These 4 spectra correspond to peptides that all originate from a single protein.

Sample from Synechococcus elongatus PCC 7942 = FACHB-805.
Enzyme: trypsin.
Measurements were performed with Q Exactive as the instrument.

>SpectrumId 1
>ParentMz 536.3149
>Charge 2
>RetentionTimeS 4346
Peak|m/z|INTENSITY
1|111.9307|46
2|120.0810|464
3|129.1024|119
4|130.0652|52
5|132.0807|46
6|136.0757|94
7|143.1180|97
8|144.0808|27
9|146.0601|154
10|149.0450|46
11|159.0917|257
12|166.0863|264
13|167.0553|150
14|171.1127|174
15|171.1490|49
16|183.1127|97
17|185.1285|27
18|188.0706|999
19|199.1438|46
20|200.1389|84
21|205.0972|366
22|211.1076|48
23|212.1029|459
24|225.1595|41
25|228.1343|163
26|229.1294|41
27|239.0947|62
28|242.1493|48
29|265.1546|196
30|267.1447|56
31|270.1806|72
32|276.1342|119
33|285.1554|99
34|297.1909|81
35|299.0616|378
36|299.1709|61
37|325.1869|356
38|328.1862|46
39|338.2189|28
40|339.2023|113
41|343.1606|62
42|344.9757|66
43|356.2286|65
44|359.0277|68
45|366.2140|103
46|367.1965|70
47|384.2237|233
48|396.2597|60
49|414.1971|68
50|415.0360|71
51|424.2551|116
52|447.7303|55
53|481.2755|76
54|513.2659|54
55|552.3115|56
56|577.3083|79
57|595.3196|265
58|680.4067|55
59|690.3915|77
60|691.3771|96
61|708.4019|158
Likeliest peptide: QVGVPNIVVF (0.99)
What each peak is: 120.0810: immonium F, 166.0863: y1, 200.1389: a2, 211.1076: b2-NH3, 228.1343: b2, 265.1546: y2, 267.1447: b3-H2O, 285.1554: b3, 325.1869: int PNI, 356.2286: a4, 366.2140: b4-H2O, 367.1965: b4-NH3, 384.2237: b4, 424.2551: int VPNI, 481.2755: b5, 577.3083: b6-H2O, 595.3196: b6, 680.4067: a7, 690.3915: b7-H2O, 691.3771: b7-NH3, 708.4019: b7

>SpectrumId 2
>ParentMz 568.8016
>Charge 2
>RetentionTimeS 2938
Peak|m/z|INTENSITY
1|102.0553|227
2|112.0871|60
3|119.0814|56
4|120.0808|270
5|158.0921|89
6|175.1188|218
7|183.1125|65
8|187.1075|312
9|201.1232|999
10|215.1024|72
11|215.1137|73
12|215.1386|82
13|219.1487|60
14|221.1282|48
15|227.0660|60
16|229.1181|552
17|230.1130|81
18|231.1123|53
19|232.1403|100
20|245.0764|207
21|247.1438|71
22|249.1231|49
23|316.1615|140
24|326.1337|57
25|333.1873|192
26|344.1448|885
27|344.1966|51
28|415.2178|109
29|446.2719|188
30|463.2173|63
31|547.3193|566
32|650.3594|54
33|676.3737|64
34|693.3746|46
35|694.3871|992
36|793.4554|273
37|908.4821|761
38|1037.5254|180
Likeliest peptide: VEDVFTITGR (0.99)
What each peak is: 102.0553: immonium E, 112.0871: immonium R-NH3, 120.0808: immonium F, 158.0921: y1-NH3, 175.1188: y1, 187.1075: int DV-CO, 201.1232: a2, 215.1024: int DV, 215.1137: y2-NH3, 215.1386: int TI, 219.1487: int VF-CO, 221.1282: int FT-CO, 227.0660: int ED-H2O, 229.1181: b2, 231.1123: int FT-H2O, 232.1403: y2, 245.0764: int ED, 247.1438: int VF, 249.1231: int FT, 316.1615: y3-NH3, 326.1337: b3-H2O, 333.1873: y3, 344.1448: b3, 446.2719: y4, 463.2173: int DVFT, 547.3193: y5, 676.3737: y6-H2O, 694.3871: y6, 793.4554: y7, 908.4821: y8, 1037.5254: y9

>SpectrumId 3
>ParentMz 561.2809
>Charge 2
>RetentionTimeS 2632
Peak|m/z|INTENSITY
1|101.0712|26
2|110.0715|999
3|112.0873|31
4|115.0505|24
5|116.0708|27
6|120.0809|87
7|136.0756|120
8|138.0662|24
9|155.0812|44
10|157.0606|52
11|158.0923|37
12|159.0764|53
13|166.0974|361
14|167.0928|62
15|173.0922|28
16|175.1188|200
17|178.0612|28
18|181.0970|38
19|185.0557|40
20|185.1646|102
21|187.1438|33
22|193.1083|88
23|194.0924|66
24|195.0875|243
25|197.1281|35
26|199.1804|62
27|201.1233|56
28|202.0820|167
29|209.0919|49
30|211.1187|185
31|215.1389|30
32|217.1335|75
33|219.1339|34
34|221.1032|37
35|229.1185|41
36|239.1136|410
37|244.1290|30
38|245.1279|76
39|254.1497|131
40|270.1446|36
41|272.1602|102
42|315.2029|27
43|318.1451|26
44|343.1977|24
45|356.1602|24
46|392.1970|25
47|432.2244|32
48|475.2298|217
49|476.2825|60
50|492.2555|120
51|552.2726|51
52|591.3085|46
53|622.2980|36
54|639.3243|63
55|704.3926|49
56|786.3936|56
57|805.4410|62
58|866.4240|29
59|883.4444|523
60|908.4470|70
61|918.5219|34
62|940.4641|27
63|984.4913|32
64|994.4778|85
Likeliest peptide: HTPFFPGYR (0.99)
What each peak is: 110.0715: immonium H, 112.0873: immonium R-NH3, 120.0809: immonium F, 136.0756: immonium Y, 155.0812: int PG, 158.0923: y1-NH3, 175.1188: y1, 211.1187: a2, 217.1335: int PF-CO, 221.1032: b2-H2O, 239.1136: b2, 245.1279: int PF, 318.1451: int PGY, 392.1970: int PFF, 475.2298: y4-NH3, 492.2555: y4, 552.2726: precursor-H2O 2+, 622.2980: y5-NH3, 639.3243: y5, 786.3936: y6, 866.4240: y7-NH3, 883.4444: y7, 984.4913: y8

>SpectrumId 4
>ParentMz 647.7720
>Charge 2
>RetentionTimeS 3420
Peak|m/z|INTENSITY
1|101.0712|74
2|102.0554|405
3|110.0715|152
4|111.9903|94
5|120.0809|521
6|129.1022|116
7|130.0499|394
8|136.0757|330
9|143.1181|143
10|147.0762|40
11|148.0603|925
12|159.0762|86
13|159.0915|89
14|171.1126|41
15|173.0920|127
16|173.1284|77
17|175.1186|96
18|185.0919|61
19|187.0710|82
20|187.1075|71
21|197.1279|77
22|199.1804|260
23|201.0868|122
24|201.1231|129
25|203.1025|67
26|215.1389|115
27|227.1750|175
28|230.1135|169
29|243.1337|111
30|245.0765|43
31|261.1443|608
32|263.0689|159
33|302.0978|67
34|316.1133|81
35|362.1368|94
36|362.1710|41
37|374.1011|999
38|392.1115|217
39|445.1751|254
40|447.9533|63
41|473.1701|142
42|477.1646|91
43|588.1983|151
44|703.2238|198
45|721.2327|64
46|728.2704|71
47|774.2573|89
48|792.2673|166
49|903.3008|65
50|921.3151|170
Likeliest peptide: EDM[+15.9949]VDDAELLE (0.99)
What each peak is: 102.0554: a1, 130.0499: y1-H2O, 148.0603: y1, 159.0762: int DA-CO, 173.0920: int AE-CO, 187.0710: int DA, 199.1804: int LL-CO, 201.0868: int AE, 227.1750: int LL, 243.1337: y2-H2O, 245.0765: b2, 261.1443: y2, 263.0689: int DM[+15.9949], 302.0978: int DDA, 316.1133: int DAE, 362.1368: int DM[+15.9949]V, 374.1011: b3-H2O, 392.1115: b3, 473.1701: b4-H2O, 477.1646: int DM[+15.9949]VD, 588.1983: b5-H2O, 703.2238: b6-H2O, 721.2327: b6, 728.2704: b7-CH4SO, 774.2573: b7-H2O, 792.2673: b7, 903.3008: b8-H2O, 921.3151: b8

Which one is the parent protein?
Elongation factor Tu (tuf, P33171).

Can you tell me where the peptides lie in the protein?
QVGVPNIVVF (125-134), EDMVDDAELLE (138-148), VEDVFTITGR (225-234), HTPFFPGYR (330-338).

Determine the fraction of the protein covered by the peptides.
40 of the 409 residues, or 10%.